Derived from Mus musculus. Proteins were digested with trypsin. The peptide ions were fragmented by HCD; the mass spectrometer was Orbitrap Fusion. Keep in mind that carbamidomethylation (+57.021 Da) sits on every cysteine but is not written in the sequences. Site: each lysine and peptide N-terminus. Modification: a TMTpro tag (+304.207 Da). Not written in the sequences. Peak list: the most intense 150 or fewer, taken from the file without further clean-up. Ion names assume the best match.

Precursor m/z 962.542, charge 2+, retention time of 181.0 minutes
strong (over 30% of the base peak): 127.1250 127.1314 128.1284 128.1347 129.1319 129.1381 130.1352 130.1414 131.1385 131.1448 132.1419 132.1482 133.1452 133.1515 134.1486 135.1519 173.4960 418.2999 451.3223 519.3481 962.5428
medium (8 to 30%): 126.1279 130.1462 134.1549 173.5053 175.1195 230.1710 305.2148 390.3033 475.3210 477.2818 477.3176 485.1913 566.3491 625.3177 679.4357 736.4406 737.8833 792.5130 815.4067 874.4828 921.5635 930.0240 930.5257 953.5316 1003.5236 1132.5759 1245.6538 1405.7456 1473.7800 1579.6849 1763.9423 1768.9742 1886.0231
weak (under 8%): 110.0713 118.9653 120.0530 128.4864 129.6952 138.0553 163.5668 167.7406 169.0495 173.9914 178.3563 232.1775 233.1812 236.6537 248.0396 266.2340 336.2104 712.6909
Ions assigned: y1+ (451.32) | y2+ (566.35) | y3+ (679.44) | y4+ (792.51) | y5+ (921.56) | y9+ (1405.75) | b1+ (418.30) | b2+ (519.35) | b5+ (874.48) | b6+ (1003.52) | b7+ (1132.58) | b8+ (1245.65) | b10+ (1473.78) | a1+ (390.30) | prec-H2O++ (953.53) | prec++ (962.54) | int. PEEE (485.19) | tag ion (305.21) | reporter ion (126.13) | reporter ion (127.13) | reporter ion (127.13) | reporter ion (128.13) | reporter ion (128.13) | reporter ion (129.13) | reporter ion (129.14) | reporter ion (130.14) | reporter ion (130.14) | reporter ion (130.15) | reporter ion (131.14) | reporter ion (131.14) | reporter ion (132.14) | reporter ion (132.15) | reporter ion (133.15) | reporter ion (133.15) | reporter ion (134.15) | reporter ion (134.15) | reporter ion (135.15)
Call: LTPEEEEILN(deam)K
Match confidence: 99%
Intensity explained: 78%
Precursor neutral mass: 1923.069 Da